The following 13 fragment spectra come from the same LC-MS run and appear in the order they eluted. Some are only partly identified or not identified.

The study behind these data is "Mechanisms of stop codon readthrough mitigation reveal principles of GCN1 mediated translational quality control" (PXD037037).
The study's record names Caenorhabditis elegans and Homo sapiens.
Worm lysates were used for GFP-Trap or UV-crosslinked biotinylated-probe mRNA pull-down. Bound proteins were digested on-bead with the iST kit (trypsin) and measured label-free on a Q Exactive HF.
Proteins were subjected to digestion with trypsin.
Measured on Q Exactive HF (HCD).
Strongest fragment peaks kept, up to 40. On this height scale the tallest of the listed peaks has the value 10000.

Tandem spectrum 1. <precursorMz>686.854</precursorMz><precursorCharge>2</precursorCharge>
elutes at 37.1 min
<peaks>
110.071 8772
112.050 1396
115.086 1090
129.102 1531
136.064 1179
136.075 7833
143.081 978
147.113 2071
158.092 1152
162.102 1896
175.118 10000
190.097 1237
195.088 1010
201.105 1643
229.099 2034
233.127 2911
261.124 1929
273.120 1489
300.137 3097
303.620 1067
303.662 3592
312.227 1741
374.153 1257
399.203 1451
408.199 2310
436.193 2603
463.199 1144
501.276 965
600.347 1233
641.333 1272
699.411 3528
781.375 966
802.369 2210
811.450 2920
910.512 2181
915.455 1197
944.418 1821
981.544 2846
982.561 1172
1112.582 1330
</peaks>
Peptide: YPMAVGLNK[+58.0055]GHK
Certainty: low, 50%
Measured neutral mass: 1371.693 Da
Peak identities: 147.11 (y1 +K) | 641.33 (y5) | 811.45 (y7 +GL) | 910.51 (y8 +V) | 981.54 (y9 +A) | 1112.58 (y10 +M) | 261.12 (b2 +YP) | 463.20 (b4 +MA) | 129.10 (y1-H2O) | 374.15 (b3-H2O) | 233.13 (a2) | 300.14 (int PMA) | 399.20 (int PMAV) | 110.07 (imm(H)) | 136.08 (imm(Y))

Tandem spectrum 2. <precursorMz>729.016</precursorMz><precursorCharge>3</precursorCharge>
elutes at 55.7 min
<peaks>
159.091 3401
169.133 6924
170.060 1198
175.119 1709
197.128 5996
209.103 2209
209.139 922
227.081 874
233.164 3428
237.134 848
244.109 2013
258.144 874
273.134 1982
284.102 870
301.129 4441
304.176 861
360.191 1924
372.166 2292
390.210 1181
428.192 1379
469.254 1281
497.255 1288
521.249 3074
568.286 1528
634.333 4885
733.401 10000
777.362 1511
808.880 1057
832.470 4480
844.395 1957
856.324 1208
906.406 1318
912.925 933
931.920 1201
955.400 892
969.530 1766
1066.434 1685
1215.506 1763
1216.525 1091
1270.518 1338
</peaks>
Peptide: PVYHALSDC[+57.0215]GDHVVIMNTR with an M+1 precursor
Certainty: high, 90%
Modifications: carbamidomethylation on C9
Cleavages seen: 11 of 18
Measured neutral mass: 2184.026 Da (M+1 peak)
Peak identities: 175.12 (y1 +R) | 390.21 (y3 +NT) | 521.25 (y4 +M) | 634.33 (y5 +I) | 733.40 (y6 +V) | 832.47 (y7 +V) | 969.53 (y8 +H) | 808.88 (y14^2) | 844.40 (y15^2 +A) | 912.93 (y16^2 +H) | 197.13 (b2 +PV) | 360.19 (b3 +Y) | 497.26 (b4 +H) | 568.29 (b5 +A) | 1215.51 (b11) | 169.13 (a2) | 469.25 (a4) | 209.10 (int HA) | 209.14 (int HV-CO) | 237.13 (int HV) | 273.13 (int YH-CO) | 301.13 (int YH) | 372.17 (int YHA)

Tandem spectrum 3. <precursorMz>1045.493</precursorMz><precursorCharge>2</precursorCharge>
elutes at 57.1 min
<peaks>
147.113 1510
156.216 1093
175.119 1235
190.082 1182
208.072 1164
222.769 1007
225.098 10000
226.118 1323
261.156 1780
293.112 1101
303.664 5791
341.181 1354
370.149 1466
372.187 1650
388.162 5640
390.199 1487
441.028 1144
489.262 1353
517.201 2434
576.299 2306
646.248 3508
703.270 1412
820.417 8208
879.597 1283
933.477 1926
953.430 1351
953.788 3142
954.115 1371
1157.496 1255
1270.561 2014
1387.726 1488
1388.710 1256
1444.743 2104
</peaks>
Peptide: SHYEEGPGK[+58.0055]NLPFSVENK
Certainty: moderate, 70%
Measured neutral mass: 2088.971 Da
Peak identities: 147.11 (y1 +K) | 261.16 (y2 +N) | 390.20 (y3 +E) | 489.26 (y4 +V) | 576.30 (y5 +S) | 820.42 (y7 +PF) | 1387.73 (y12) | 1444.74 (y13 +G) | 225.10 (b2 +SH) | 388.16 (b3 +Y) | 517.20 (b4 +E) | 646.25 (b5 +E) | 703.27 (b6 +G) | 1157.50 (b10) | 1270.56 (b11 +L) | 372.19 (y3-H2O) | 370.15 (b3-H2O) | 293.11 (int YE) | 341.18 (int PGK[+58.0055])

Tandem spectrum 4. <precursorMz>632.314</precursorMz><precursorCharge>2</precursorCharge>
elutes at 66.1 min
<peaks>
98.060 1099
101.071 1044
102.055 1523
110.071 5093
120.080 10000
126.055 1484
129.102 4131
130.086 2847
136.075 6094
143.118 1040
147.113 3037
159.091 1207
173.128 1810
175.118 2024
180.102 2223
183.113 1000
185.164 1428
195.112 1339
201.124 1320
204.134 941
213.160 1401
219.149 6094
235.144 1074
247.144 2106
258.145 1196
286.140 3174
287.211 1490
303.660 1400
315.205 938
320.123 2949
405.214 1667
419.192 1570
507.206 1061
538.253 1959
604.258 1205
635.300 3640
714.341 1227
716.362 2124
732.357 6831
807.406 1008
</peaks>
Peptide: VFDGIPPP[+15.9949]YDK
Certainty: moderate, 65%
Measured neutral mass: 1262.613 Da
Peak identities: 147.11 (y1 +K) | 538.25 (y4 +P[+15.9949]YD) | 635.30 (y5 +P) | 732.36 (y6 +P) | 247.14 (b2 +VF) | 419.19 (b4 +DG) | 129.10 (y1-H2O) | 130.09 (y1-NH3) | 714.34 (y6-H2O) | 219.15 (a2) | 195.11 (int PP) | 286.14 (int DGI) | 320.12 (int FDG) | 120.08 (imm(F)) | 136.08 (imm(Y))

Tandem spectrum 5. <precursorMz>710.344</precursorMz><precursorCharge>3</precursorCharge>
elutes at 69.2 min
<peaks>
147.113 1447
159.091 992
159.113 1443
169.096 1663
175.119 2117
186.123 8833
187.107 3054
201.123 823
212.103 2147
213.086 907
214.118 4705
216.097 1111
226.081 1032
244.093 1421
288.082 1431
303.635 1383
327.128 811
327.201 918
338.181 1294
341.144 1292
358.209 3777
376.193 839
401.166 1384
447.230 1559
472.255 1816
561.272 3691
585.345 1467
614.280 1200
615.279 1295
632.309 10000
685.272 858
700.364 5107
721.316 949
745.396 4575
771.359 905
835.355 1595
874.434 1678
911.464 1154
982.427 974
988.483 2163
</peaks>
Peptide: K[+58.0055]VWLDPNETNEIANANSR
Certainty: moderate, 75%
Measured neutral mass: 2128.010 Da
Peak identities: 175.12 (y1 +R) | 376.19 (y3 +NS) | 447.23 (y4 +A) | 561.27 (y5 +N) | 632.31 (y6 +A) | 745.40 (y7 +I) | 874.43 (y8 +E) | 988.48 (y9 +N) | 472.26 (b3 +K[+58.0055]VW) | 585.35 (b4 +L) | 700.36 (b5 +D) | 911.46 (b7 +PN) | 615.28 (y6-NH3) | 159.11 (a1) | 212.10 (int PN) | 213.09 (int DP) | 216.10 (int TN) | 226.08 (int NE-H2O) | 244.09 (int NE) | 327.13 (int DPN) | 341.14 (int PNE) | 159.09 (imm(W))

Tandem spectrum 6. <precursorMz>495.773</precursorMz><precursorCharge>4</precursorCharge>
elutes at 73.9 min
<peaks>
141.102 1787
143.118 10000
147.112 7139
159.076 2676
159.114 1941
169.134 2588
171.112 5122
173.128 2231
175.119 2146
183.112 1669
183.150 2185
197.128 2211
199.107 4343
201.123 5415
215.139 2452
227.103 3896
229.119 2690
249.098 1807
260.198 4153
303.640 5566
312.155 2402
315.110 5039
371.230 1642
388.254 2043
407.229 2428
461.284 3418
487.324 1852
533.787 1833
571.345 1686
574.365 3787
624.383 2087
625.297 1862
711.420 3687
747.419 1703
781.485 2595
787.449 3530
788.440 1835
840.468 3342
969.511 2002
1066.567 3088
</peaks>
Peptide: LDITTLTGVPEEHIK[+57.0215]TR
Certainty: moderate, 75%
Measured neutral mass: 1979.063 Da
Peak identities: 175.12 (y1 +R) | 461.28 (y3 +K[+57.0215]T) | 574.37 (y4 +I) | 711.42 (y5 +H) | 840.47 (y6 +E) | 969.51 (y7 +E) | 1066.57 (y8 +P) | 533.79 (y8^2) | 229.12 (b2 +LD) | 201.12 (a2) | 371.23 (int LTGV)

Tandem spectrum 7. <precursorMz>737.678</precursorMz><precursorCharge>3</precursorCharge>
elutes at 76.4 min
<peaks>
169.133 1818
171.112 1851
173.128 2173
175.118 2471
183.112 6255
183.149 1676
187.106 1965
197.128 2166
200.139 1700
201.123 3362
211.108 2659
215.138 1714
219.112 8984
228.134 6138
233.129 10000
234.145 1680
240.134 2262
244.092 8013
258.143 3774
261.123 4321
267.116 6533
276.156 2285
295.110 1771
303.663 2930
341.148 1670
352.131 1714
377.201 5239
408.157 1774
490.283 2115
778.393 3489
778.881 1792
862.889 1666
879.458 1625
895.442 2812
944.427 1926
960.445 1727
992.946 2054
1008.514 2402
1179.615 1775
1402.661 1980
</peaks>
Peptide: INPYM[+15.9949]SSPC[+57.0215]HIEM[+31.9898]ILTEK
Certainty: low, 40%
Measured neutral mass: 2210.012 Da
Peak identities: 276.16 (y2 +EK) | 377.20 (y3 +T) | 490.28 (y4 +L) | 895.44 (y7 +EM[+31.9898]I) | 1008.51 (y8 +I) | 1402.66 (y11 +PC[+57.0215]H) | 228.13 (b2 +IN) | 258.14 (y2-H2O) | 211.11 (b2-NH3) | 200.14 (a2) | 408.16 (int PYM[+15.9949])

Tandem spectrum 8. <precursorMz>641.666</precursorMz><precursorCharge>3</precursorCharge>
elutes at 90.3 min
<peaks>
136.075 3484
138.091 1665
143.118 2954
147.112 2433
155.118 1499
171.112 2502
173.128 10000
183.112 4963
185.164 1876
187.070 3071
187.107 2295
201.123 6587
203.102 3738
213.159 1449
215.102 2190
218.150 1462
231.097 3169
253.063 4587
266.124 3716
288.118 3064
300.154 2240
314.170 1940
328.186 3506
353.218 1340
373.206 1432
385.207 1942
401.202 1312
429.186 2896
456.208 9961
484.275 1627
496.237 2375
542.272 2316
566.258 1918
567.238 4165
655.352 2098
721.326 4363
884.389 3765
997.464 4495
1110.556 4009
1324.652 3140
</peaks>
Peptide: VTEGLVDVILYHQPD[-18.0106]DK
Certainty: low, 45%
Competing matches: VTEGLVDVILYHQPDD[-18.0106]K, low, 45%
The peaks do not settle the modification site.
Source protein: Heterogeneous nuclear ribonucleoprotein R (HNRNPR, O43390)
Protein's organism: Homo sapiens
Measured neutral mass: 1921.976 Da
Peak identities for the first candidate: 147.11 (y1 +K) | 456.21 (y4 +PD[-18.0106]D) | 721.33 (y6 +HQ) | 884.39 (y7 +Y) | 997.46 (y8 +L) | 1110.56 (y9 +I) | 1324.65 (y11 +DV) | 201.12 (b2 +VT) | 566.26 (y5-H2O) | 567.24 (y5-NH3) | 183.11 (b2-H2O) | 173.13 (a2) | 143.12 (int GL-CO) | 171.11 (int GL) | 185.16 (int LV-CO) | 187.07 (int EG) | 187.11 (int VD-CO) | 203.10 (int TE-CO) | 213.16 (int LV) | 215.10 (int VD) | 231.10 (int TE) | 266.12 (int HQ) | 288.12 (int TEG) | 300.15 (int EGL) | 314.17 (int VDV) | 328.19 (int LVD) | 385.21 (int GLVD) | 401.20 (int TEGL) | 429.19 (int YHQ) | 542.27 (int LYHQ) | 136.08 (imm(Y))

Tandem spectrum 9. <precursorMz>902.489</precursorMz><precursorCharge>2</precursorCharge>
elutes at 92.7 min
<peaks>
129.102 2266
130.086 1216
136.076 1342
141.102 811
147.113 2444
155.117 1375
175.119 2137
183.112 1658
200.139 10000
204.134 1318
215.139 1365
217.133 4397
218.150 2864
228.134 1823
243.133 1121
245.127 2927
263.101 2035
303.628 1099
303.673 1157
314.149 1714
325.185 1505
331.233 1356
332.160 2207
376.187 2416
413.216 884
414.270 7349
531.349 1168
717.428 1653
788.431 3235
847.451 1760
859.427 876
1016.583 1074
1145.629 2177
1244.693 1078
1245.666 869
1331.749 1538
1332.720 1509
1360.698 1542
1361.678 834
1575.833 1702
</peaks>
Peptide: NLPFSVENK[+58.0055]WSLLAK
Certainty: moderate, 70%
Measured neutral mass: 1802.963 Da
Peak identities: 147.11 (y1 +K) | 218.15 (y2 +A) | 331.23 (y3 +L) | 531.35 (y5 +SL) | 717.43 (y6 +W) | 1332.72 (y11) | 228.13 (b2 +NL) | 325.19 (b3 +P) | 129.10 (y1-H2O) | 130.09 (y1-NH3) | 200.14 (a2) | 314.15 (int PFS-H2O) | 332.16 (int PFS)

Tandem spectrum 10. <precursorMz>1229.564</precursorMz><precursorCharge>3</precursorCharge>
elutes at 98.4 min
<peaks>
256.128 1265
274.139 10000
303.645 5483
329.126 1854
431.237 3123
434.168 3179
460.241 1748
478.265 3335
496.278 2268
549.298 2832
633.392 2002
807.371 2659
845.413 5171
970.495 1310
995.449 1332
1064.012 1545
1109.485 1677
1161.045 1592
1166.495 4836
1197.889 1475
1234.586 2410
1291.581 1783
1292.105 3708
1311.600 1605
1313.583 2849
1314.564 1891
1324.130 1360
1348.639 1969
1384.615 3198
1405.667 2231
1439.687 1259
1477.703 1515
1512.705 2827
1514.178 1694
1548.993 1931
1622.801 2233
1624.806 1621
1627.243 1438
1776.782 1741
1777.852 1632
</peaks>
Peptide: EILGTAQSVGC[+57.0215]N[-17.0265]VDGRHPHDIIDDINSGAVEC[+57.0215]PAS
Certainty: very low, 20%
Competing matches: EILGTAQ[-17.0265]SVGC[+57.0215]NVDGRHPHDIIDDINSGAVEC[+57.0215]PAS, very low, 15%
The peaks do not settle the modification site.
Measured neutral mass: 3685.670 Da
Peak identities for the first candidate: 274.14 (y3 +PAS) | 434.17 (y4 +C[+57.0215]) | 1777.85 (b17) | 1234.59 (b23^2) | 1292.11 (b24^2 +D) | 1348.64 (b25^2 +I) | 1405.67 (b26^2 +N) | 1477.70 (b28^2 +SG) | 1627.24 (b31^2 +AVE) | 256.13 (y3-H2O) | 496.28 (b5-H2O) | 329.13 (int C[+57.0215]PA)

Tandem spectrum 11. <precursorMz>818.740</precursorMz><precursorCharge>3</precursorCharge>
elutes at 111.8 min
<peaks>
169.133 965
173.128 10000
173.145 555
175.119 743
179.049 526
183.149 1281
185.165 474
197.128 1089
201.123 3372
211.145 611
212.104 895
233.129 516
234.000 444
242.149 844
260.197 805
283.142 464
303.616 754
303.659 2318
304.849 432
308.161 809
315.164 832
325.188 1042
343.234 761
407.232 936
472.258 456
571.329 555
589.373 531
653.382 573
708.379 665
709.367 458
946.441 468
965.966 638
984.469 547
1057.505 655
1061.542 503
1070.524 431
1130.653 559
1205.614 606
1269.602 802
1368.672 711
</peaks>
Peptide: SINPLGGFVHYGEVTN[+0.9840]DFVM[+15.9949]LK
Certainty: moderate, 80%
Measured neutral mass: 2453.198 Da
Peak identities: 260.20 (y2 +LK) | 407.23 (y3 +M[+15.9949]) | 984.47 (y8) | 1269.60 (y11 +GEV) | 1070.52 (y19^2) | 201.12 (b2 +SI) | 315.16 (b3 +N) | 343.23 (y3-CH4SO) | 589.37 (y5-CH4SO) | 1368.67 (y12-CH4SO) | 173.13 (a2) | 183.15 (int PL-CO) | 211.15 (int PL) | 212.10 (int NP) | 325.19 (int INP) | 472.26 (int PLGGF)

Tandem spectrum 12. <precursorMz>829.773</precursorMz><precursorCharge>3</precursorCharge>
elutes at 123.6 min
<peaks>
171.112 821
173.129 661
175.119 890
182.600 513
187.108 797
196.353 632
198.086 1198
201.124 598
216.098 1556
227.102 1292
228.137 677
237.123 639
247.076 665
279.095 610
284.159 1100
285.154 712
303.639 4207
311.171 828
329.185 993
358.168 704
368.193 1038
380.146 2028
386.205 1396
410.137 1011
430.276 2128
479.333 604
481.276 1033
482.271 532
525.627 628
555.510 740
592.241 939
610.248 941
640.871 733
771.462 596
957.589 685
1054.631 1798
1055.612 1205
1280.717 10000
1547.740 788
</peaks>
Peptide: GINTLVTYDMVPEPK[+58.0055]IIDAALR
Certainty: low, 40%
Measured neutral mass: 2486.297 Da
Peak identities: 175.12 (y1 +R) | 430.28 (y4 +AAL) | 771.46 (y7 +IID) | 957.59 (y8 +K[+58.0055]) | 1054.63 (y9 +P) | 1280.72 (y11 +PE) | 640.87 (y11^2) | 171.11 (b2 +GI) | 285.15 (b3 +N) | 386.21 (b4 +T) | 368.19 (b4-H2O) | 481.28 (b5-H2O) | 173.13 (int VT-CO) | 198.09 (int NT-H2O) | 201.12 (int VT) | 216.10 (int NT) | 227.10 (int PE) | 247.08 (int DM) | 279.10 (int YD) | 284.16 (int PK[+58.0055]) | 380.15 (int TYD) | 410.14 (int YDM)

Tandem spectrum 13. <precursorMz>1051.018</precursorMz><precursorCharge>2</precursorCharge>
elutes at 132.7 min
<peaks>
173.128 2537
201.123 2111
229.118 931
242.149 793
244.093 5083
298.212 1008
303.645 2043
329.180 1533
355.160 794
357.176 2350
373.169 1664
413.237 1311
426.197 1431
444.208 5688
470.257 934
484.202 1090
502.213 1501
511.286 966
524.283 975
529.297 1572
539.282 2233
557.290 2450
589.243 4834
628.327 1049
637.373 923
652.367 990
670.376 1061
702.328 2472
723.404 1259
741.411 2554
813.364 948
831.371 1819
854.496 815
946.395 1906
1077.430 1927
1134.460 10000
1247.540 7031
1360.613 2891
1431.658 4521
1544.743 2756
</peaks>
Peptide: SLQDIIAILGMDELSEED[-18.0106]K
Certainty: moderate, 80%
Competing matches: SLQDIIAILGMDELSEE[-18.0106]DK, very low, 10%
The peaks do not settle the modification site.
Measured neutral mass: 2100.021 Da
Peak identities for the first candidate: 373.17 (y3 +ED[-18.0106]K) | 502.21 (y4 +E) | 589.24 (y5 +S) | 702.33 (y6 +L) | 831.37 (y7 +E) | 946.40 (y8 +D) | 1077.43 (y9 +M) | 1134.46 (y10 +G) | 1247.54 (y11 +L) | 1360.61 (y12 +I) | 1431.66 (y13 +A) | 1544.74 (y14 +I) | 201.12 (b2 +SL) | 329.18 (b3 +Q) | 444.21 (b4 +D) | 557.29 (b5 +I) | 670.38 (b6 +I) | 741.41 (b7 +A) | 854.50 (b8 +I) | 355.16 (y3-H2O) | 484.20 (y4-H2O) | 813.36 (y7-H2O) | 426.20 (b4-H2O) | 539.28 (b5-H2O) | 652.37 (b6-H2O) | 723.40 (b7-H2O) | 173.13 (a2) | 529.30 (a5) | 229.12 (int DI) | 242.15 (int LQ) | 244.09 (int QD) | 298.21 (int IIA) | 357.18 (int LQD) | 413.24 (int DIIA) | 470.26 (int LQDI)